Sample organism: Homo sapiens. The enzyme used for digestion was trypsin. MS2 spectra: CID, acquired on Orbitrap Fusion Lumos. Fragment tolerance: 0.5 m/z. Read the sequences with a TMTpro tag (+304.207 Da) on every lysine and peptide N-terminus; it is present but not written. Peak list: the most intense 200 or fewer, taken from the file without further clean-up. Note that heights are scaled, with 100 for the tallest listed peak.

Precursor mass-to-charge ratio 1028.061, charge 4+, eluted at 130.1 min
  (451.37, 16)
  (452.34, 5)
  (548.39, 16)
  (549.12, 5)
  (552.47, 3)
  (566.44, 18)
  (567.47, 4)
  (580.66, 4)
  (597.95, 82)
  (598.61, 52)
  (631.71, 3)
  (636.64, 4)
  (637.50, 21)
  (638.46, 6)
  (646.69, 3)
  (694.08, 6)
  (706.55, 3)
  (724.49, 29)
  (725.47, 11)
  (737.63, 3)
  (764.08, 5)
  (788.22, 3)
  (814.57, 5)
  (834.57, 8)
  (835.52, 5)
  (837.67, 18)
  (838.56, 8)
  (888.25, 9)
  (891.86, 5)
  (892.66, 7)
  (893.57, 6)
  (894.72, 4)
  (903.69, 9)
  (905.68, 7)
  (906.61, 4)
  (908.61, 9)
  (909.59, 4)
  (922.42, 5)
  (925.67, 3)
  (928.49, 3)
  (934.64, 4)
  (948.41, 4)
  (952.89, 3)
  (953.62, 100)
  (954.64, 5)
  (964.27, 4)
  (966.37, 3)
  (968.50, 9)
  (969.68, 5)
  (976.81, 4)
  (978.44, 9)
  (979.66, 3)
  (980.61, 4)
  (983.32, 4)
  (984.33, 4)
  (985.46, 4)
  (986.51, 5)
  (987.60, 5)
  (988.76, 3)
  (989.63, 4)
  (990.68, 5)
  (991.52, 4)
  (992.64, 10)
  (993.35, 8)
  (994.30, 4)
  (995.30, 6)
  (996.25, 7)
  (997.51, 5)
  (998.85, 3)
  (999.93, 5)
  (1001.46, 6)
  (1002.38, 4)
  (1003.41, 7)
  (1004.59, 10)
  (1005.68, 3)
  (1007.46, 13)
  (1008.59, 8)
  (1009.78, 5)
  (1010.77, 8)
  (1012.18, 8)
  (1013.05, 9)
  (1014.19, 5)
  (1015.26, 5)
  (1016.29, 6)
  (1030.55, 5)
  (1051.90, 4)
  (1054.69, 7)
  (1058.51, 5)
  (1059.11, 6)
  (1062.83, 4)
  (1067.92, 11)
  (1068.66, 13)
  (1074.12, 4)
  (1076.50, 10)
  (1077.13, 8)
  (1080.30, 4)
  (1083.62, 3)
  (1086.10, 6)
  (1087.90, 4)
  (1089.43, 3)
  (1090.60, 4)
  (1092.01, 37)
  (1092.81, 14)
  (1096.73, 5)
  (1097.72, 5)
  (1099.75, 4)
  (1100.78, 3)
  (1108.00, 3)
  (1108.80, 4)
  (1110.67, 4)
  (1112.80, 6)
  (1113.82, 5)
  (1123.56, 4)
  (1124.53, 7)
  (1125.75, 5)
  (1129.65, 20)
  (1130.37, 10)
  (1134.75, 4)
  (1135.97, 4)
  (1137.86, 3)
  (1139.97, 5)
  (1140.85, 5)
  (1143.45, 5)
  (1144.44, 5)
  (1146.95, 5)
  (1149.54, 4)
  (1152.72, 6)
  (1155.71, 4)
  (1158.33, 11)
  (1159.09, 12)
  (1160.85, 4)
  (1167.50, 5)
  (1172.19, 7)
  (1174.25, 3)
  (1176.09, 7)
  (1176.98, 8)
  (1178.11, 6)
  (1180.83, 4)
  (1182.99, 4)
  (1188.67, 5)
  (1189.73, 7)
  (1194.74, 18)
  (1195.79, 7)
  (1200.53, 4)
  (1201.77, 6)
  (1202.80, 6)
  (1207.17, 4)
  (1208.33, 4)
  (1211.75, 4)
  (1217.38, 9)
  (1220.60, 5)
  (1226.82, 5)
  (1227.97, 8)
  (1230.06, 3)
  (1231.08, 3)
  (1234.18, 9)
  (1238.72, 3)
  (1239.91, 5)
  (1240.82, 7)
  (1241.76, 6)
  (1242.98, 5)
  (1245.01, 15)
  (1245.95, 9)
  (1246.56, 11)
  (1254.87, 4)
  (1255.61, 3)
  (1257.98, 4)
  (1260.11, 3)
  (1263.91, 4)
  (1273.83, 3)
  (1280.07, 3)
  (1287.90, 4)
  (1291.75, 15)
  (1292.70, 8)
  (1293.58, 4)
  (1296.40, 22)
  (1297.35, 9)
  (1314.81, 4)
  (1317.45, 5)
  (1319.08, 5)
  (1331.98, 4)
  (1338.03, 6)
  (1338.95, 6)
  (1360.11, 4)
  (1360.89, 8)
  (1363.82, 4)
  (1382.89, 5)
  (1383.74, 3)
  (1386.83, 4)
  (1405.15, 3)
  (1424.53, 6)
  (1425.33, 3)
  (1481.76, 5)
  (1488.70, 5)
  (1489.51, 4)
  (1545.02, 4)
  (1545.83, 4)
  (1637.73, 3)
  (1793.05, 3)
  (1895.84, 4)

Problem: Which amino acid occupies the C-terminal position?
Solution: K = lysine.

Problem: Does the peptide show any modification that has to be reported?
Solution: No reportable modification.

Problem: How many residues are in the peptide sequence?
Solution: It contains 29 residues.

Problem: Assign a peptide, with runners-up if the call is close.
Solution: KSEAAVPPWVDTNDEETIQQQILALSADK [firm, 99%]

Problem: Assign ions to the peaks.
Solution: y1 = 451.37; y1 isotope = 452.34; y2-H2O or b5^2 = 548.39; y2 = 566.44; y2 isotope = 567.47; b6^2 = 597.95; y3 = 637.50; y3 isotope = 638.46; y4 = 724.49; y4 isotope = 725.47; b1 = 737.63; b10^2 or y5 = 837.67; y6 = 908.61; y6 isotope = 909.59; a3 = 925.67; b3 = 953.62; b3 isotope = 954.64; y7-NH3 = 1004.59; y7-NH3 isotope = 1005.68; y8 = 1134.75; b6 = 1194.74; b6 isotope = 1195.79; b7 = 1291.75; b7 isotope = 1292.70; b18^2 = 1296.40

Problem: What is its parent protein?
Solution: Synapse-associated protein 1 (SYAP1, Q96A49), residues 119 to 147.

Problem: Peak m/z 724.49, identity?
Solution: mz=724.49; ion=y4; description=the last 4 residues (SADK), charge 1+

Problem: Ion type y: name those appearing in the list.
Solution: y1, y2, y3, y4, y6 and y8.

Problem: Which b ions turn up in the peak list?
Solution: b1, b3, b6, b7 and b18.